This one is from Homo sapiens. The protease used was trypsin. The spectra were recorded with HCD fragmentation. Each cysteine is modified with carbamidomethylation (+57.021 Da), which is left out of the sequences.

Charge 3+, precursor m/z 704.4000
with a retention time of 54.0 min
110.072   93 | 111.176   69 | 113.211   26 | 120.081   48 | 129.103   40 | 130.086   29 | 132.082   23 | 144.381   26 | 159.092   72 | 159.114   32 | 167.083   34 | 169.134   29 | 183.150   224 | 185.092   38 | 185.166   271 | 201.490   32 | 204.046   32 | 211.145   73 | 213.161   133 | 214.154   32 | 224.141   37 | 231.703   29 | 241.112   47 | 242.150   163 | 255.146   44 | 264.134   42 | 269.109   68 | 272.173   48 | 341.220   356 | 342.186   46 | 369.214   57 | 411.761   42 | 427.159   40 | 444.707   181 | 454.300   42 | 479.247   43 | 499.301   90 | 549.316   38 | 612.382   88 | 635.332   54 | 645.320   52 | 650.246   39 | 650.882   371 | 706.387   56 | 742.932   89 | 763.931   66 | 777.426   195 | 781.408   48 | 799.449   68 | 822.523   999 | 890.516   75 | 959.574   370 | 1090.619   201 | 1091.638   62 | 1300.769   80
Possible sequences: {"[Acetyl]-VIQLMPSPIMHPLILNPR": "highly likely"}
Calculated mass: 2110.1795 Da | Precursor error: -0.6 ppm | Share of listed intensity explained: 67% | Bond coverage: 8 of 17 | From protein: Transcription factor ETV6 (ETV6, P41212) | Position in protein: 265-282 | Order not shown by the fragments: V1-M5, P6-S7, P8-I9, P12-L13, L15-N16, P17-R18
Fragment annotation:
ion	m/z
Imm-H	110.072
internal-PS-H2O	167.083
internal-PI-CO	183.150
internal-PS	185.092
internal-PI	211.145
internal-IQ-CO	214.154
internal-MH-CO	241.112
internal-IQ	242.150
y2-NH3	255.146
internal-MH	269.109
y2	272.173
internal-ILN	341.220
internal-LMP	342.186
y7(2+)	411.761
internal-LILN	454.300
internal-PIMH	479.247
y4	499.301
y5	612.382
y11(2+)	650.882
b6-H2O	706.387
y13(2+)	742.932
y14-H2O(2+)	799.449
y7	822.523
y8	959.574
y9	1090.619
y11	1300.769